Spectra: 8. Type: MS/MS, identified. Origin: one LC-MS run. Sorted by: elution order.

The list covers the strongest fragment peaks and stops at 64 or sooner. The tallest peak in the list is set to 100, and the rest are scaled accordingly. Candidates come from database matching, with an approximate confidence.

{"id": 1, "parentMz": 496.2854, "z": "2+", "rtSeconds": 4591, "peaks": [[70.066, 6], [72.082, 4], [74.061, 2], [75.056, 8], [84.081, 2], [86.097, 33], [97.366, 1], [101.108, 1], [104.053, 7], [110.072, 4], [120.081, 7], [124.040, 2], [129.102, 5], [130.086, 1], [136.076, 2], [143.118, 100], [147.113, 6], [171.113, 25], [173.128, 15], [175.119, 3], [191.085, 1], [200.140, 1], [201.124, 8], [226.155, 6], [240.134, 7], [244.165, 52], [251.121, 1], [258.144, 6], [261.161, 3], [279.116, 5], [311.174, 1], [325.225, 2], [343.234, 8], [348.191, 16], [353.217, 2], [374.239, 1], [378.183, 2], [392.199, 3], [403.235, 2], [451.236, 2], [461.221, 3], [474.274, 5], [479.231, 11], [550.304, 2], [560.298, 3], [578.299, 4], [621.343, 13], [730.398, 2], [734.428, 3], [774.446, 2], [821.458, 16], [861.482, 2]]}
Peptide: GISLFMVPK (prob. 99%)
Ion assignments: imm. P at 70.066 | imm. V at 72.082 | imm. K-17 at 84.081 | imm. L/I at 86.097 | imm. K at 101.108 | imm. M at 104.053 | imm. F at 120.081 | y1-18 at 129.102 | y1-17 at 130.086 | a2 at 143.118 | y1 at 147.113 | b2 at 171.113 | IS-28 internal at 173.128 | IS internal at 201.124 | y2-18 at 226.155 | b3-18 at 240.134 | y2 at 244.165 | FM-28 internal at 251.121 | b3 at 258.144 | LF internal at 261.161 | FM internal at 279.116 | y5^2 at 311.174 | y3-18 at 325.225 | y3 at 343.234 | SLF internal at 348.191 | b4-18 at 353.217 | FMV internal at 378.183 | LFM internal at 392.199 | y4 at 474.274 | SLFM internal at 479.231 | y5 at 621.343 | b7-18 at 730.398 | y6 at 734.428 | y7 at 821.458

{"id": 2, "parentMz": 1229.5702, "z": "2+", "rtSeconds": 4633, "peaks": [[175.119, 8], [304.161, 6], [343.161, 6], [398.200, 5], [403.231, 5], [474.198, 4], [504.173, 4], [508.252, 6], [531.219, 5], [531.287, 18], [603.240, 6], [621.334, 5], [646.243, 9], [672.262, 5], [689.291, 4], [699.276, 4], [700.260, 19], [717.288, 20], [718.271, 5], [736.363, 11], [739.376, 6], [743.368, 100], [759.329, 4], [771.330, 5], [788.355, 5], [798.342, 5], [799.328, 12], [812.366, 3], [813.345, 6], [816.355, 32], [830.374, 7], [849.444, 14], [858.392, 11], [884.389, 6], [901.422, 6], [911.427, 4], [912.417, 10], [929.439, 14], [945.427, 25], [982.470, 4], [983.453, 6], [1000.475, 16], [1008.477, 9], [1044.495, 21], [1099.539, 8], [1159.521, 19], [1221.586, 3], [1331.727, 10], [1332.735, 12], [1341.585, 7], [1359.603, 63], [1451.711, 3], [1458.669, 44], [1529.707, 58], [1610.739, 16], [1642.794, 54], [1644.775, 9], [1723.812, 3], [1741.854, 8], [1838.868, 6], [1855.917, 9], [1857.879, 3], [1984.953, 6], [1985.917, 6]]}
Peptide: VADGMENVLAVEADVSDPDQVER (prob. 99%)
Ion assignments: y1 at 175.119 | y2 at 304.161 | b4 at 343.161 | y3 at 403.231 | b5 at 474.198 | y4 at 531.287 | b6 at 603.240 | a7 at 689.291 | b7-18 at 699.276 | b7-17 at 700.260 | b7 at 717.288 | y6 at 743.368 | a8 at 788.355 | b8-18 at 798.342 | b8-17 at 799.328 | b8 at 816.355 | y7 at 858.392 | b9-18 at 911.427 | b9-17 at 912.417 | b9 at 929.439 | y8 at 945.427 | b10-18 at 982.470 | b10-17 at 983.453 | b10 at 1000.475 | y9 at 1044.495 | b11 at 1099.539 | y10 at 1159.521 | y12-18 at 1341.585 | y12 at 1359.603 | y13 at 1458.669 | y14 at 1529.707 | y15 at 1642.794 | y16 at 1741.854 | y17-17 at 1838.868 | y17 at 1855.917 | y18 at 1984.953

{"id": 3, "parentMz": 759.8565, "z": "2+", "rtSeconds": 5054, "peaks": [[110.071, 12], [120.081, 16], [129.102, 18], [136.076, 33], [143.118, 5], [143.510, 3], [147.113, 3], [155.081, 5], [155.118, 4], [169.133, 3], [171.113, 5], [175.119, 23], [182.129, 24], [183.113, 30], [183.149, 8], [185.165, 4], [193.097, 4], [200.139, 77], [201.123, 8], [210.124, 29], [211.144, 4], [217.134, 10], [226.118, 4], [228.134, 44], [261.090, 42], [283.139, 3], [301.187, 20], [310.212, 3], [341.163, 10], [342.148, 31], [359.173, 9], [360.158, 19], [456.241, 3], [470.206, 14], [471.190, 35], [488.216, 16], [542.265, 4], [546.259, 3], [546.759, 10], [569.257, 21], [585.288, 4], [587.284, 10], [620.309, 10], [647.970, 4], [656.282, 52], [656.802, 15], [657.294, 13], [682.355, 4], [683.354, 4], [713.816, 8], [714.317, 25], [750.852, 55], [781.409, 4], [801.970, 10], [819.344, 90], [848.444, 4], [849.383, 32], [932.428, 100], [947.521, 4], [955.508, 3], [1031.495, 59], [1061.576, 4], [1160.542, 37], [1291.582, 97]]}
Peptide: QVMEVLYSSFCGR (prob. 90%)
Ion assignments: imm. F at 120.081 | imm. Y at 136.076 | y1 at 175.119 | a2 at 200.139 | b2-18 at 210.124 | b2 at 228.134 | ME internal at 261.090 | b3-18 at 341.163 | b3-17 at 342.148 | b3 at 359.173 | VME internal at 360.158 | b4-18 at 470.206 | b4-17 at 471.190 | b4 at 488.216 | b5 at 587.284 | y6 at 656.282 | b6-18 at 682.355 | precursor-18^2 at 750.852 | y7 at 819.344 | y8 at 932.428 | y9 at 1031.495 | y10 at 1160.542 | y11 at 1291.582

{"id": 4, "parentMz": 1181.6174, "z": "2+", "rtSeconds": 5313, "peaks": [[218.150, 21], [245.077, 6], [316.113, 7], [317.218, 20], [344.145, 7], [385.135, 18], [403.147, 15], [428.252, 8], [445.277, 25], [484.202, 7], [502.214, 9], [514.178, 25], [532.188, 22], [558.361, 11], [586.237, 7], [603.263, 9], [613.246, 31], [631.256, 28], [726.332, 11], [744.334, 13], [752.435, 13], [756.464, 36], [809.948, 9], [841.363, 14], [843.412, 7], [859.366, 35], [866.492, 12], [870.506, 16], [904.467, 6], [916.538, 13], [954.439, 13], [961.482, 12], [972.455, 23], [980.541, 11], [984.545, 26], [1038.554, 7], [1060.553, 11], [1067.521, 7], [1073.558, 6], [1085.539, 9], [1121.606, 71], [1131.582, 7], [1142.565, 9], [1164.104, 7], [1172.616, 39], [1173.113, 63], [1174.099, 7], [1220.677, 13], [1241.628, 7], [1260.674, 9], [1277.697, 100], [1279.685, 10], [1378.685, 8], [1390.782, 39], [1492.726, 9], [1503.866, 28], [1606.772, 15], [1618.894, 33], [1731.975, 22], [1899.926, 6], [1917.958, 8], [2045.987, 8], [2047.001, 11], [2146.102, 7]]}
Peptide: ESADEVLDLLGVHNNPTLQVAK (prob. 99%)
Ion assignments: y2 at 218.150 | DE internal at 245.077 | ADE internal at 316.113 | y3 at 317.218 | DEV internal at 344.145 | b4-18 at 385.135 | b4 at 403.147 | y4-17 at 428.252 | y4 at 445.277 | b5-18 at 514.178 | b5 at 532.188 | y5 at 558.361 | a6 at 603.263 | b6-18 at 613.246 | b6 at 631.256 | b7-18 at 726.332 | b7 at 744.334 | y14^2 at 752.435 | y7 at 756.464 | y15^2 at 809.948 | b8-18 at 841.363 | b16-18^2 at 843.412 | b8 at 859.366 | y16^2 at 866.492 | y8 at 870.506 | b9-18 at 954.439 | b9 at 972.455 | y18^2 at 980.541 | y9 at 984.545 | b10-18 at 1067.521 | b10 at 1085.539 | y10 at 1121.606 | b11 at 1142.565 | precursor-18^2 at 1172.616 | precursor-17^2 at 1173.113 | y11 at 1220.677 | b12 at 1241.628 | y12-17 at 1260.674 | y12 at 1277.697 | b13 at 1378.685 | y13 at 1390.782 | b14 at 1492.726 | y14 at 1503.866 | b15 at 1606.772 | y15 at 1618.894 | y16 at 1731.975 | b18-18 at 1899.926 | b18 at 1917.958

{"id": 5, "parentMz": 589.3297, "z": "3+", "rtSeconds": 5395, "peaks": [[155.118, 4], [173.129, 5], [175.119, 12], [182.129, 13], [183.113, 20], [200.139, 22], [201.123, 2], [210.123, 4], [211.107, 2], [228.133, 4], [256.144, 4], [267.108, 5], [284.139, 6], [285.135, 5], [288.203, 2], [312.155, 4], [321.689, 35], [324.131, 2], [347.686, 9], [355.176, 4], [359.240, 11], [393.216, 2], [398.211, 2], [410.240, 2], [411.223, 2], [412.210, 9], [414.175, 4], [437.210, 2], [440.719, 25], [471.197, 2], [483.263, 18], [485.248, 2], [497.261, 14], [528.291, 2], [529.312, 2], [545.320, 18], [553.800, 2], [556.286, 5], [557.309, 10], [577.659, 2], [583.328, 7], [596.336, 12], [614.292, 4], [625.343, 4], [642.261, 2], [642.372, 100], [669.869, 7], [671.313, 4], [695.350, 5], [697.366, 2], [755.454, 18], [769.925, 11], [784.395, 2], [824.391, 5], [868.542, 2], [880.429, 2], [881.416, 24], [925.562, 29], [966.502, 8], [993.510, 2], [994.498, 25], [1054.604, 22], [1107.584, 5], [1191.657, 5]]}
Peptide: QVTVFHEGILPWALR (prob. 99%)
Ion assignments: VT-28 internal at 173.129 | y1 at 175.119 | VT-18 internal at 183.113 | a2 at 200.139 | VT internal at 201.123 | b2-18 at 210.123 | b2-17 at 211.107 | b2 at 228.133 | PW-28 internal at 256.144 | HE internal at 267.108 | PW internal at 284.139 | FH internal at 285.135 | y2 at 288.203 | b3-17 at 312.155 | y5^2 at 321.689 | HEG internal at 324.131 | b6-18^2 at 347.686 | PWA internal at 355.176 | y3 at 359.240 | b4-18 at 410.240 | b4-17 at 411.223 | b7-18^2 at 412.210 | FHE internal at 414.175 | b8-18^2 at 440.719 | FHEG internal at 471.197 | TVFH internal at 485.248 | b9-18^2 at 497.261 | y4-17 at 528.291 | y4 at 545.320 | b10-18^2 at 553.800 | b5-18 at 557.309 | precursor-18^3 at 583.328 | y10^2 at 596.336 | y5-17 at 625.343 | y5 at 642.372 | y11^2 at 669.869 | b6-17 at 695.350 | y6 at 755.454 | y13^2 at 769.925 | b7-17 at 824.391 | y7 at 868.542 | b8-18 at 880.429 | b8-17 at 881.416 | y8 at 925.562 | b9-18 at 993.510 | b9-17 at 994.498 | y9 at 1054.604 | b10-17 at 1107.584 | y10 at 1191.657

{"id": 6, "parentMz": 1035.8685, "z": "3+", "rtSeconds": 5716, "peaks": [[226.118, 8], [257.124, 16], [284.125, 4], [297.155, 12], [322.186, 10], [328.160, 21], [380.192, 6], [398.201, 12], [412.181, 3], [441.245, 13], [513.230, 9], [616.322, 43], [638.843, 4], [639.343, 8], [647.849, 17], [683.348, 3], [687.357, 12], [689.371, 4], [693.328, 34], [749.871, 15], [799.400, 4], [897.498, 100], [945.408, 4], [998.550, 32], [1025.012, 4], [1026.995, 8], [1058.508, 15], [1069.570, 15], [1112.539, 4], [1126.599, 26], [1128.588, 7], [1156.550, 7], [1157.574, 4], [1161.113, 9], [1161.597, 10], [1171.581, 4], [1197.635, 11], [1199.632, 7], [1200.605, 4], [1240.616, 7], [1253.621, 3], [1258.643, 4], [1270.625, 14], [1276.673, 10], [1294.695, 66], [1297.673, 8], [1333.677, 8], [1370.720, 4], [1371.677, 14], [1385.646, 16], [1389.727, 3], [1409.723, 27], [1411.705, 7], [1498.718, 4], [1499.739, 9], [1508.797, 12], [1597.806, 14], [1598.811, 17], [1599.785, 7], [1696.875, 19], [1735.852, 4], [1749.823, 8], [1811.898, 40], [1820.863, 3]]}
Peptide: NAAALMQDGRLEDLVVDPAGATPLAPGAICR (prob. 90%)
Ion assignments: PAG internal at 226.118 | b3 at 257.124 | DPA internal at 284.125 | PAGA internal at 297.155 | b4 at 328.160 | PAGAT internal at 398.201 | b5 at 441.245 | y6 at 616.322 | y14-18^2 at 638.843 | y14-17^2 at 639.343 | y14^2 at 647.849 | y7 at 687.357 | b13^2 at 693.328 | b14^2 at 749.871 | b15^2 at 799.400 | y9 at 897.498 | y10 at 998.550 | y11 at 1069.570 | y12 at 1126.599 | y13 at 1197.635 | y25-18^2 at 1258.643 | b12 at 1270.625 | y14-18 at 1276.673 | y14 at 1294.695 | b13 at 1385.646 | y27^2 at 1389.727 | y15 at 1409.723 | b14 at 1498.718 | y16 at 1508.797 | b15 at 1597.806 | b15 13C at 1598.811 | b16 at 1696.875 | b17 at 1811.898

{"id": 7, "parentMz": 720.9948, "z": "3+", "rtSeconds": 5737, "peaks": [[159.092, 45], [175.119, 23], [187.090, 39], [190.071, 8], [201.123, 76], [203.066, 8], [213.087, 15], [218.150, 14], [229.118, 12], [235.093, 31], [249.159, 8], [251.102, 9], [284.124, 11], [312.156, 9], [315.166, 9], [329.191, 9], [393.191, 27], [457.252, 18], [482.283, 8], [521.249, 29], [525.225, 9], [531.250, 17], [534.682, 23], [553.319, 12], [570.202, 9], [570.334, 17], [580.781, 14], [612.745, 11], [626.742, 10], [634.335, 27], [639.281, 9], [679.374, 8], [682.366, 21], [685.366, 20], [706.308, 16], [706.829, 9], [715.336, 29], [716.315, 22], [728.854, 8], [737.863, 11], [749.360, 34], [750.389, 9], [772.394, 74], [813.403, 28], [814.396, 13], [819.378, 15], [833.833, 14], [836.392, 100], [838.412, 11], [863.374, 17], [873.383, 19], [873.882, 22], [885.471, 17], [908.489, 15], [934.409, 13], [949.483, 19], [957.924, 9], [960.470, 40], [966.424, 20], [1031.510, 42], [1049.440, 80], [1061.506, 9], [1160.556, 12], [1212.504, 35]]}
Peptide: DDLKDEFADYLSDLQAM(+15.99)R (prob. 98%)
Ion assignments: y1 at 175.119 | a2 at 203.066 | y3-64 at 329.191 | y3 at 393.191 | y4-64 at 457.252 | y4 at 521.249 | b9^2 at 525.225 | y5-64 at 570.334 | y5 at 634.335 | y6-64 at 685.366 | b6 at 716.315 | y6 at 749.360 | y7-64 at 772.394 | y7 at 836.392 | b7 at 863.374 | b8 at 934.409 | y8 at 949.483 | b9 at 1049.440 | b10 at 1212.504

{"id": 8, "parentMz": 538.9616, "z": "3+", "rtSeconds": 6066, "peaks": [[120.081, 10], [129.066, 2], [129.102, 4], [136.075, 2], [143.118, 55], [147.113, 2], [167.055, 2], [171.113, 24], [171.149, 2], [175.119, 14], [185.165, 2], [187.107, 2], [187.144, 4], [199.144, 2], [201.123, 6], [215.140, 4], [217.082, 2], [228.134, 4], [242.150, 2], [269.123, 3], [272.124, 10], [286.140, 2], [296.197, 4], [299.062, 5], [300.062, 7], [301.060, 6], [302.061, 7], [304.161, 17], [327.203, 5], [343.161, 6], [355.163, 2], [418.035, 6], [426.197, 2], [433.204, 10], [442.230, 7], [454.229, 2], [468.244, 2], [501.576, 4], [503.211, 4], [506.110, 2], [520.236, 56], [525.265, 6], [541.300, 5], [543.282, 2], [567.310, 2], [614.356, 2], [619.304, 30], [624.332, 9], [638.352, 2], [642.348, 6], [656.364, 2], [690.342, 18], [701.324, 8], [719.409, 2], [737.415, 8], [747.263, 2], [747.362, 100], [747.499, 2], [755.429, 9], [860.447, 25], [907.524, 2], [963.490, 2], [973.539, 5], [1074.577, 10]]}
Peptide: GLGDVVTLLGAVSEER (prob. 99%)
Ion assignments: GA internal at 129.066 | a2 at 143.118 | b2 at 171.113 | VV-28 internal at 171.149 | y1 at 175.119 | VS internal at 187.107 | TL-28 internal at 187.144 | VV internal at 199.144 | VT internal at 201.123 | TL internal at 215.140 | SE internal at 217.082 | b3 at 228.134 | LGA internal at 242.150 | GDV internal at 272.124 | LGD internal at 286.140 | y2 at 304.161 | b4 at 343.161 | y3 at 433.204 | b5 at 442.230 | y4-17 at 503.211 | y4 at 520.236 | b6 at 541.300 | y5 at 619.304 | b7-18 at 624.332 | b7 at 642.348 | y6 at 690.342 | b8-18 at 737.415 | y7 at 747.362 | b8 at 755.429 | y8 at 860.447 | b10-18 at 907.524 | y9 at 973.539 | y10 at 1074.577

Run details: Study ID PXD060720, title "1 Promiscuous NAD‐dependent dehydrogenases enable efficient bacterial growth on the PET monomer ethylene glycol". The sample originates from Paracoccus denitrificans SD1. Cell pellets lysed in detergent with heat and sonication, reduced (TCEP), alkylated (iodoacetamide), SP3 cleanup and tryptic digest, C18 desalting; nanoLC C18 reversed-phase, Orbitrap, data-independent acquisition. The protease here was trypsin. Acquired on Orbitrap Exploris 480 with HCD.